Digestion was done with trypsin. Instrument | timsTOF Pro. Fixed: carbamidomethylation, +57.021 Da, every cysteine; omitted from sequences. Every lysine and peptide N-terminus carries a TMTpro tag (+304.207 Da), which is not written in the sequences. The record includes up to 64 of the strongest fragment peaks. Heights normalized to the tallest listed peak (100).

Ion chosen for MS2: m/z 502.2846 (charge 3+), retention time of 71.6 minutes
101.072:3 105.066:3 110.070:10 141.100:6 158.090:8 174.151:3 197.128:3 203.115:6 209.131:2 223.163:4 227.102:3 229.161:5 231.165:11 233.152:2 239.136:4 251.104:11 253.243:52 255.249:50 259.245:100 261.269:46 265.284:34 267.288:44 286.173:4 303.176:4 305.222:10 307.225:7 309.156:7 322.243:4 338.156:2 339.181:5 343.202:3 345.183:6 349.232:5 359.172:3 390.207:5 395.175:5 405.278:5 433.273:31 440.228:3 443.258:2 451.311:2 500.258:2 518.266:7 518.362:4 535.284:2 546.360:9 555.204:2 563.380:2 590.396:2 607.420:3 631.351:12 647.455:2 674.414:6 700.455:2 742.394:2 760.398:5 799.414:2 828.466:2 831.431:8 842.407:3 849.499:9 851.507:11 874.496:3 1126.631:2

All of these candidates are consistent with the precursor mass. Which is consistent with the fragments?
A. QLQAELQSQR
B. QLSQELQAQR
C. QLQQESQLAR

Answer: A (QLQAELQSQR).

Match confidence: firm, 99%
Peak labels:
m/z 303.176: y2
m/z 390.207: y3
m/z 518.266: y4
m/z 631.351: y5
m/z 760.398: y6
m/z 831.431: y7
m/z 433.273: b1
m/z 546.360: b2
m/z 674.414: b3
m/z 874.496: b5
m/z 158.090: y1-NH3
m/z 500.258: y4-H2O
m/z 742.394: y6-H2O
m/z 405.278: a1
m/z 518.362: a2
m/z 101.072: imm. Q